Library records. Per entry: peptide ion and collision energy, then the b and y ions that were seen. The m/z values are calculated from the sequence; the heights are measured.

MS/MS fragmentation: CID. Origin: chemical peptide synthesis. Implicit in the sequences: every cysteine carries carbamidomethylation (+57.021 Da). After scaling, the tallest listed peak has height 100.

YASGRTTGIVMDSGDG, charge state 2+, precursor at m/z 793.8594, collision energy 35
322.140 [1] = b3
335.120 [9] = y4
450.147 [14] = y5
503.769 [2] = b10^2
535.262 [4] = b5
569.290 [2] = b11^2
581.187 [46] = y6
604.782 [14] = y12^2
626.803 [12] = b12^2
633.293 [2] = y13^2
636.310 [7] = b6
670.319 [15] = b13^2
676.809 [10] = y14^2
680.256 [60] = y7
698.830 [6] = b14^2
712.328 [3] = y15^2
737.358 [17] = b7
756.343 [45] = b15^2
850.361 [9] = y9
907.463 [100] = b9
951.409 [6] = y10
1006.532 [92] = b10
1052.456 [3] = y11
1137.572 [49] = b11
1208.558 [1] = y12
1252.599 [24] = b12
1265.579 [3] = y13
1339.631 [3] = b13
1352.611 [5] = y14

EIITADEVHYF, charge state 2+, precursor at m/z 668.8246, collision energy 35
243.134 [20] = b2
329.150 [14] = y2
347.663 [2] = y5^2
356.218 [15] = b3
457.266 [13] = b4
466.208 [55] = y3
491.219 [16] = y8^2
504.753 [20] = b9^2
528.303 [14] = b5
547.761 [47] = y9^2
565.277 [31] = y4
586.285 [50] = b10^2
604.303 [4] = y10^2
643.330 [8] = b6
694.320 [26] = y5
772.372 [6] = b7
809.346 [94] = y6
871.441 [11] = b8
880.384 [53] = y7
981.431 [100] = y8
1008.500 [11] = b9
1094.515 [40] = y9
1171.563 [3] = b10

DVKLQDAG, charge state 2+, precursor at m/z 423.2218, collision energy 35
147.076 [2] = y2
215.103 [22] = b2
262.103 [8] = y3
343.198 [4] = b3
350.187 [7] = b6^2
365.708 [3] = y7^2
385.706 [100] = b7^2
390.162 [5] = y4
456.282 [5] = b4
503.246 [8] = y5
584.340 [18] = b5
631.341 [49] = y6
699.367 [17] = b6
770.404 [2] = b7

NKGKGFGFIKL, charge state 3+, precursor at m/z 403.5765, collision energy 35
130.602 [1] = y2^2
132.102 [13] = y1
243.145 [7] = b2
260.197 [7] = y2
300.167 [3] = b3
316.679 [3] = b6^2
345.190 [3] = b7^2
362.723 [6] = y6^2
373.281 [9] = y3
418.724 [3] = b8^2
428.262 [6] = b4
455.281 [1] = y8^2
475.266 [16] = b9^2
483.792 [65] = y9^2
520.349 [7] = y4
539.314 [70] = b10^2
547.840 [100] = y10^2
577.371 [14] = y5
632.352 [3] = b6
689.373 [1] = b7
781.461 [4] = y7
836.441 [6] = b8
949.525 [13] = b9

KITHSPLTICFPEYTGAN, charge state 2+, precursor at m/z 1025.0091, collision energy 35
343.234 [3] = b3
362.167 [3] = y4
480.293 [6] = b4
525.230 [8] = y5
567.325 [18] = b5
576.316 [1] = b10^2
649.850 [4] = b11^2
654.273 [3] = y6
664.378 [3] = b6
698.376 [6] = b12^2
751.326 [56] = y7
762.898 [11] = b13^2
777.462 [17] = b7
844.429 [20] = b14^2
853.896 [9] = y15^2
878.509 [29] = b8
894.953 [57] = b15^2
898.394 [25] = y8
904.420 [6] = y16^2
923.464 [20] = b16^2
958.982 [100] = b17^2
960.962 [28] = y17^2
991.594 [96] = b9
1058.425 [24] = y9
1151.624 [32] = b10
1171.509 [11] = y10
1272.557 [3] = y11
1298.693 [98] = b11
1385.641 [2] = y12
1395.745 [3] = b12
1482.693 [18] = y13
1524.788 [21] = b13
1569.725 [6] = y14
1687.851 [15] = b14
1706.784 [4] = y15
1788.899 [1] = b15
1807.832 [8] = y16

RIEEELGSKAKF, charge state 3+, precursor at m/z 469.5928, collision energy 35
166.086 [14] = y1
200.121 [3] = b3^2
270.192 [5] = b2
290.676 [3] = y5^2
294.181 [2] = y2
319.187 [16] = y6^2
329.164 [3] = b5^2
365.218 [7] = y3
375.729 [55] = y7^2
385.706 [2] = b6^2
399.235 [10] = b3
414.217 [3] = b7^2
440.250 [7] = y8^2
457.733 [23] = b8^2
493.313 [4] = y4
504.772 [2] = y9^2
521.780 [4] = b9^2
528.278 [24] = b4
557.299 [16] = b10^2
569.293 [1] = y10^2
580.345 [12] = y5
621.346 [54] = b11^2
625.835 [2] = y11^2
637.367 [61] = y6
657.320 [100] = b5
750.451 [8] = y7
770.404 [9] = b6
827.426 [4] = b7
914.458 [5] = b8
1042.553 [3] = b9

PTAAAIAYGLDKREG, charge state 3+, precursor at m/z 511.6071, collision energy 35
181.095 [2] = y3^2
199.108 [4] = b2
245.143 [3] = y4^2
270.145 [3] = b3
341.182 [2] = b4
361.183 [2] = y3
387.709 [4] = y7^2
412.219 [5] = b5
469.241 [5] = y8^2
489.278 [12] = y4
504.759 [13] = y9^2
525.303 [2] = b6
561.301 [10] = y10^2
596.340 [13] = b7
604.305 [4] = y5
632.338 [22] = y12^2
664.870 [3] = b13^2
667.857 [100] = y13^2
717.389 [3] = y6
718.381 [59] = y14^2
729.391 [8] = b14^2
774.410 [5] = y7
937.474 [3] = y8
1008.511 [2] = y9

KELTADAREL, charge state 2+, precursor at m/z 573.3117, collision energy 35
258.145 [9] = b2
261.145 [2] = y2
329.674 [5] = b6^2
337.677 [1] = y6^2
371.229 [12] = b3
388.201 [2] = y7^2
417.246 [7] = y3
443.243 [12] = b8^2
444.743 [9] = y8^2
472.277 [11] = b4
488.283 [100] = y4
507.764 [98] = b9^2
509.264 [7] = y9^2
543.314 [16] = b5
603.310 [28] = y5
658.341 [56] = b6
674.347 [25] = y6
729.378 [5] = b7
775.394 [33] = y7
885.479 [9] = b8
888.479 [53] = y8
1014.521 [6] = b9
1017.521 [63] = y9

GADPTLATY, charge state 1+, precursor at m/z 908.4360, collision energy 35
442.193 [2] = b5
467.250 [1] = y4
555.277 [41] = b6
626.314 [100] = b7
665.350 [27] = y6
727.362 [97] = b8
780.377 [8] = y7

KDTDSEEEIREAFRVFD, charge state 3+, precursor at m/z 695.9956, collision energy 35
244.129 [1] = b2
442.219 [2] = y7^2
460.204 [4] = b4
520.270 [2] = y8^2
576.812 [26] = y9^2
602.278 [2] = b10^2
641.333 [8] = y10^2
676.278 [3] = b6
683.351 [1] = y5
705.854 [8] = y11^2
754.388 [2] = y6
770.376 [4] = y12^2
805.321 [3] = b7
813.892 [41] = y13^2
853.903 [1] = b14^2
871.405 [14] = y14^2
883.431 [3] = y7
903.437 [2] = b15^2
921.929 [52] = y15^2
934.364 [8] = b8
979.442 [100] = y16^2

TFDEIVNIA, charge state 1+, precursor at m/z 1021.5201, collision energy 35
606.277 [5] = b5
705.345 [8] = b6
773.404 [1] = y7
819.388 [11] = b7
932.472 [100] = b8